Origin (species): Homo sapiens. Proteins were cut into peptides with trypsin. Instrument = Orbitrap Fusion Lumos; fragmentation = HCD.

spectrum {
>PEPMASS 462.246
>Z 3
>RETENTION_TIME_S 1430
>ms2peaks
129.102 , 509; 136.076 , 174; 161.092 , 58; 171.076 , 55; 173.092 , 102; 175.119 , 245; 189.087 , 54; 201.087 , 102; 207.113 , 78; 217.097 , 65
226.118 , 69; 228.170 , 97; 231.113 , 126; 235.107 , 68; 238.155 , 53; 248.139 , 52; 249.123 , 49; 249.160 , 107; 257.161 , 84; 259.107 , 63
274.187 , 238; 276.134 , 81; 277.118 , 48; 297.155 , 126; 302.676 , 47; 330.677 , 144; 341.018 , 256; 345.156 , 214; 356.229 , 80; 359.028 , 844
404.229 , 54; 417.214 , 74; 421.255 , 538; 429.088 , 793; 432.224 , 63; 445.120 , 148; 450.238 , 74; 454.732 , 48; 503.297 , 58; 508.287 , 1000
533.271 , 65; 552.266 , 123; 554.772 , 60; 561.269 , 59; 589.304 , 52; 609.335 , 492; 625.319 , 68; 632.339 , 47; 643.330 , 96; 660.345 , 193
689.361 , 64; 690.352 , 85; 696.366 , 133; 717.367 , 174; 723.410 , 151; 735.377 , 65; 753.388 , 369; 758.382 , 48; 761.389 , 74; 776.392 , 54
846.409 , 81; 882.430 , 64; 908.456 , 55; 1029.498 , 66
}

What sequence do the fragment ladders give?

Neutral mass 1383.716 Da (precursor m/z 462.246, 3+).

y series from the C-terminal end, starting value H2O + H+ (19.018):
y1 175.119: +156.101 = R
y2 274.187: +99.068 = V
y3 421.255: +147.068 = F
y4 508.287: +87.032 = S
y5 609.335: +101.048 = T
y6 696.366: +87.031 = S
y7 753.388: +57.022 = G
y8 882.430: +129.042 = E
y9 1029.498: +147.068 = F
Remainder from the last y ion to MH+: 355.23 = an unread stretch

b series, read from the N-terminus, starting from a proton (1.007):
b2 228.170: +227.163 = a gap that could be K + V
b3 356.229: +128.059 = Q
b4 503.297: +147.068 = F
b5 632.339: +129.042 = E
b6 689.361: +57.022 = G
b7 776.392: +87.031 = S

Partial sequence: [227.163 Da]QFEGSTSFVR.

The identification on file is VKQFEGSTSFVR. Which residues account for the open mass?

VK accounts for the 227.163 gap (calc. 227.163).
Peptide mass: 1383.715 Da (calculated).

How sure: secure
Identified fragments: {"y(1)": 175.119, "b(2)": 228.170, "y(2)-17": 257.161, "y(2)": 274.187, "b(3)": 356.229, "y(3)-17": 404.229, "y(3)": 421.255, "b(4)": 503.297, "y(4)": 508.287, "internal KQFE": 533.271, "y(5)": 609.335, "b(5)": 632.339, "y(11)(2+)": 643.330, "b(6)": 689.361, "y(6)": 696.366, "y(7)-18": 735.377, "y(7)": 753.388, "b(7)-18": 758.382, "b(7)": 776.392, "y(8)": 882.430, "y(9)": 1029.498}